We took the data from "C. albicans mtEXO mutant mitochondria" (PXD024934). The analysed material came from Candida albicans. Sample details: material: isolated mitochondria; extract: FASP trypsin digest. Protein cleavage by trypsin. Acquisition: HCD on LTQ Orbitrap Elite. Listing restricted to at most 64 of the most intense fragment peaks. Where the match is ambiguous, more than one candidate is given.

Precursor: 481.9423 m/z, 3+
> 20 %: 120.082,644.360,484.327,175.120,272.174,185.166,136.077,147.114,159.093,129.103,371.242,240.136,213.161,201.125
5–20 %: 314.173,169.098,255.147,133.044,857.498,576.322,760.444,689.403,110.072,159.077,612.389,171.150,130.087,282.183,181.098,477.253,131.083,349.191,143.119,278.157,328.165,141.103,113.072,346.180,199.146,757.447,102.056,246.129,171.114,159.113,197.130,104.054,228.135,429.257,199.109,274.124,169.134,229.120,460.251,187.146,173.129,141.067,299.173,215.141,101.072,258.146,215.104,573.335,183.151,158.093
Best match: VLEPTFLC[Carbamidomethyl]LVPR [99%]
Share of listed intensity explained: 40%
Bond coverage: 7 of 11
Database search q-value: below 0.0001
Organism: Candida albicans
Precursor neutral mass: 1442.805 Da
Peak labels:
175.12 → y1 +R
272.17 → y2 +P
371.24 → y3 +V
484.33 → y4 +L
644.36 → y5 +C[Carbamidomethyl]
757.45 → y6 +L
213.16 → b2 +VL
158.09 → y1-NH3
255.15 → y2-NH3
314.17 → y5-NH3++
185.17 → a2
346.18 → internal-PTF
102.06 → imm(E)
120.08 → imm(F)
133.04 → imm(C(cam))
Probable second peptide in the scan: GTVVDIPALVQAMK/3 at m/z 481.28, with y1 147.11, b2 159.08, b3 258.15, y2 278.16, y3 349.19, y4 477.25, y5 576.32, y6 689.40, y7 760.44, y8 857.50